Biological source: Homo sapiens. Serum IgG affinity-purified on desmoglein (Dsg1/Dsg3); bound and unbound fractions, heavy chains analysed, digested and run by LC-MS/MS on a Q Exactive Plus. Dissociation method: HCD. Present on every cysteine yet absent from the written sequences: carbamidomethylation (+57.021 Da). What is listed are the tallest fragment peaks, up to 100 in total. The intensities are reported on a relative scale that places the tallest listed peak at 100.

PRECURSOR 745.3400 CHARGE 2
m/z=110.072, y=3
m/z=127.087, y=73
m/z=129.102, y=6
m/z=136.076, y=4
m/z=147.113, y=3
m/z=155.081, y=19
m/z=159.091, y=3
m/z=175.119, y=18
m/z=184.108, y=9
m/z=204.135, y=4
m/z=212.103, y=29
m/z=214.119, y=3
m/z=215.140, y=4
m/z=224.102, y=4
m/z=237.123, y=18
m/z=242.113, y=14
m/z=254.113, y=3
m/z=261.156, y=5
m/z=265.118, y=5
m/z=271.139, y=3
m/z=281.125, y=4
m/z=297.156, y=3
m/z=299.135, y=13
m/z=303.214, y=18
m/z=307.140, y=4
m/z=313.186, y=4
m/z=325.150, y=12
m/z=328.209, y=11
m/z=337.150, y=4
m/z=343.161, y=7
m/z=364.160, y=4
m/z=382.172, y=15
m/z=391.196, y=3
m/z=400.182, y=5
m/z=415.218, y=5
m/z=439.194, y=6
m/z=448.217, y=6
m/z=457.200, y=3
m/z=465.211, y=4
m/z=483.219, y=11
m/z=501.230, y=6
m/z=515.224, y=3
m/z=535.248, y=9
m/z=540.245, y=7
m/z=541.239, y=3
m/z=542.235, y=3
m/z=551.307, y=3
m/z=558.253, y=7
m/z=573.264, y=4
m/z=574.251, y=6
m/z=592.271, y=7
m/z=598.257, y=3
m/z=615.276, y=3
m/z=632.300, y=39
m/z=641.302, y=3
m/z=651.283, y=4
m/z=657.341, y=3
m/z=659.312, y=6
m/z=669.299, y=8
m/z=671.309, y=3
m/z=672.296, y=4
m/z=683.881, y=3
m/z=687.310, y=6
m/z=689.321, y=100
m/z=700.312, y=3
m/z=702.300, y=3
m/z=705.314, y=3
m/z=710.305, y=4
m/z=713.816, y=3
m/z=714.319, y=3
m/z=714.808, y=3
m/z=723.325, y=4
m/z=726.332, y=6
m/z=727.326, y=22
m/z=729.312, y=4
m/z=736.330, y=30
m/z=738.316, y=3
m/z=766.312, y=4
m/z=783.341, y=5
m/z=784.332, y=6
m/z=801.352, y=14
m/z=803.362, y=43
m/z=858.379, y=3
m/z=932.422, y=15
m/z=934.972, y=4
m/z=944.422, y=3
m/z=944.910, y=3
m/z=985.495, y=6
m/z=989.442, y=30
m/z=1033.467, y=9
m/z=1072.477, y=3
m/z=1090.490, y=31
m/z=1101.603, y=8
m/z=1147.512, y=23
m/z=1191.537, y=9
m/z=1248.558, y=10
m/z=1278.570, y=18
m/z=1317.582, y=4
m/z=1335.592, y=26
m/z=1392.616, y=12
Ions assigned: 448.217 (y4); 535.248 (y5 +S); 592.271 (y6 +G); 689.321 (y7 +P); 803.362 (y8 +N); 989.442 (y9 +W); 1090.490 (y10 +T); 1147.512 (y11 +G); 1248.558 (y12 +T); 1335.592 (y13 +S); 1392.616 (y14 +G); 155.081 (b2 +PG); 242.113 (b3 +S); 343.161 (b4 +T); 400.182 (b5 +G); 501.230 (b6 +T); 687.310 (b7 +W); 801.352 (b8 +N); 671.309 (y7-H2O); 672.296 (y7-NH3); 1072.477 (y10-H2O); 1317.582 (y13-H2O); 224.102 (b3-H2O); 325.150 (b4-H2O); 382.172 (b5-H2O); 483.219 (b6-H2O); 669.299 (b7-H2O); 783.341 (b8-H2O); 784.332 (b8-NH3); 127.087 (a2); 214.119 (a3); 659.312 (a7); 736.330 (p-H2O²⁺); 184.108 (int(NP-CO)); 212.103 (int(NP)); 159.091 (immonium W)
Proposed peptide: PGSTGTWNPGSSERG - confident
Modified residues: none; Monoisotopic mass: 1488.6593 Da; Order taken from the database: S12-G15